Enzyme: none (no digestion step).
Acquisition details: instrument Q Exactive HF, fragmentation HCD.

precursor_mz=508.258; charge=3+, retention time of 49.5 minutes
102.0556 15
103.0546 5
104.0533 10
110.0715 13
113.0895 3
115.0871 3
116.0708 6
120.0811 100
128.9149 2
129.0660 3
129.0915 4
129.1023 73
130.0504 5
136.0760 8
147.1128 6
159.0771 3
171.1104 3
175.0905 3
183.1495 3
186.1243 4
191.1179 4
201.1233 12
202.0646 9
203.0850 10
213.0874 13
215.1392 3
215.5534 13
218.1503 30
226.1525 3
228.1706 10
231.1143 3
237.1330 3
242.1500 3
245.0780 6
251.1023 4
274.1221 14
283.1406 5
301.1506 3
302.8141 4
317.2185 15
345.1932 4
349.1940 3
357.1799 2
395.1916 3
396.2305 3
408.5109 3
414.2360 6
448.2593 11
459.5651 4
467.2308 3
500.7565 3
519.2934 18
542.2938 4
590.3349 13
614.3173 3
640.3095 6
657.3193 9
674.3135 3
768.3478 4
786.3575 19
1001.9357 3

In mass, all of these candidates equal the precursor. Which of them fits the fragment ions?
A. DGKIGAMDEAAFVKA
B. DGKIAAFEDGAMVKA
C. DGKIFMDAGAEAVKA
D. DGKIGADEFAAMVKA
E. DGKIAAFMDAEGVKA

(D)
b and y ions with a match: 5 for A, 6 for B, 4 for C, 10 for D and 4 for E.

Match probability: 0.99
Annotation: 102.06: imm E, 104.05: imm M, 120.08: imm F, 129.07: internal-GA, 175.09: internal-AM-CO, 186.12: internal-GK, 201.12: y2-NH3, 203.09: internal-AM, 218.15: y2, 228.17: internal-VK, 231.11: internal-MV, 242.15: internal-IGA, 245.08: internal-DE, 274.12: internal-AAM, 283.14: b3-H2O, 301.15: b3, 317.22: y3, 357.18: internal-IGAD, 414.24: b4, 448.26: y4, 519.29: y5, 542.29: b6, 590.33: y6, 657.32: b7, 768.35: b8-H2O, 786.36: b8